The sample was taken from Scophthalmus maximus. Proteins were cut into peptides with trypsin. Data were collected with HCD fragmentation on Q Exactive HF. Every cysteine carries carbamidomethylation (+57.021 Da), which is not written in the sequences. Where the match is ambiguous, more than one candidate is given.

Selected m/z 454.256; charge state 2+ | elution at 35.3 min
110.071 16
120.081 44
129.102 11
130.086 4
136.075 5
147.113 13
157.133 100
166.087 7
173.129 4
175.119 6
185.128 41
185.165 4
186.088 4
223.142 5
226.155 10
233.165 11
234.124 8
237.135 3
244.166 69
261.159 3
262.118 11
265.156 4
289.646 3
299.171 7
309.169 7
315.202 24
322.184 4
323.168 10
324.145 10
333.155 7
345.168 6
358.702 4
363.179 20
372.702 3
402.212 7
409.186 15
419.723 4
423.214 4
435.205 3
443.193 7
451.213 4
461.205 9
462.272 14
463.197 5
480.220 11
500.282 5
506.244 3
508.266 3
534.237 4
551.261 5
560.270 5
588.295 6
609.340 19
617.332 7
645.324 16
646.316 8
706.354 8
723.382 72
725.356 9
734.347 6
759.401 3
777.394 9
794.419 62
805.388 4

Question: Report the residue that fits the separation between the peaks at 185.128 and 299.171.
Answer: Delta = 114.043; match: asparagine (N) (residue mass 114.043).

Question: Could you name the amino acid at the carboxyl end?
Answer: K, that is, lysine.

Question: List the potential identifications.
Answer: LANFFAPK
Confidence in the match: near certain

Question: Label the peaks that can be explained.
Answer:
mz,ion
120.08,imm F
129.10,y1-H2O
130.09,y1-NH3
147.11,y1
157.13,a2
185.13,b2
186.09,int(AN)
226.16,y2-H2O
234.12,int(NF-CO)
244.17,y2
262.12,int(NF)
299.17,b3
315.20,y3
333.16,int(ANF)
409.19,int(NFF)
462.27,y4
609.34,y5
706.35,y6-NH3
723.38,y6
777.39,y7-NH3
794.42,y7

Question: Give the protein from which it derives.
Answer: Ras GTPase-activating-like protein IQGAP1 (F2P81_013838, A0A6A4SUJ0), residues 725 to 732 (other genes whose proteins hold it: 2).

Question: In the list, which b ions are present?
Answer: b2 and b3.